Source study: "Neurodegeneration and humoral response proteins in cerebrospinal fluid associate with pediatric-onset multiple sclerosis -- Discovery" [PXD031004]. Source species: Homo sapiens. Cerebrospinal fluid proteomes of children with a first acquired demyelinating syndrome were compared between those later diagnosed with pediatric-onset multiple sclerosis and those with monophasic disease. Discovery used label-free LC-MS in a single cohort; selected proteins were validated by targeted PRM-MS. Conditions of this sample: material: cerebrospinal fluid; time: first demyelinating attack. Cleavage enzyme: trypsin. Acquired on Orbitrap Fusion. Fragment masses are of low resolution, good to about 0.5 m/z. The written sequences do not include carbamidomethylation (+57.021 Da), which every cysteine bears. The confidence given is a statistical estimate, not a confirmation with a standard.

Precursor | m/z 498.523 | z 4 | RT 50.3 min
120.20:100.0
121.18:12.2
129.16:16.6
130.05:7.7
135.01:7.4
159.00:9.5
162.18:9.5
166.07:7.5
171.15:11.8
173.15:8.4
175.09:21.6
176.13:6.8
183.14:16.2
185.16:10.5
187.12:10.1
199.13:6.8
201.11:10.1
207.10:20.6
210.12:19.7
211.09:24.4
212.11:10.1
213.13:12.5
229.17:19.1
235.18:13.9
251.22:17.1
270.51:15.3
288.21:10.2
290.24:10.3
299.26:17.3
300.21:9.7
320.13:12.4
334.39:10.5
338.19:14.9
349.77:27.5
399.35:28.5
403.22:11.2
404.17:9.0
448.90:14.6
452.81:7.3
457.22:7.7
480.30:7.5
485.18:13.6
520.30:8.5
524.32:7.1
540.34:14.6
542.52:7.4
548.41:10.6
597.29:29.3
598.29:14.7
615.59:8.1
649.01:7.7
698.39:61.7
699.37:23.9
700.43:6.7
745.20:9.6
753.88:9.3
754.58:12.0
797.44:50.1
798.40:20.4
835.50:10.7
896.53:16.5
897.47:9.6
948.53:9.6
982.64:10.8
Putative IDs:
1. FSLHPLTGELVVTGHLDR - very strong, 99%
Elemental formula: C90H143N25O26
Calculated mass: 1990.0636 Da
Matched intensity: 56%
Stretches of unproven order: F1-S2, L3-H4, P5-L6, T7-E9
Fragment matches: 175.09 = y1; 290.24 = y2; 403.22 = y3; 540.34 = y4; 597.29 = y5; 299.26 = y5 2+; 698.39 = y6; 349.77 = y6 2+; 797.44 = y7; 896.53 = y8; 448.90 = y8 2+; 649.01 = y12 2+; 753.88 = y14 2+; 235.18 = b2; 485.18 = b4; 982.64 = b9; 548.41 = b10 2+; 835.50 = b8-H2O; 207.10 = a2; 320.13 = a3; 457.22 = a4; 120.20 = imm(F); 598.29 = y5 M+1; 699.37 = y6 M+1; 798.40 = y7 M+1; 897.47 = y8 M+1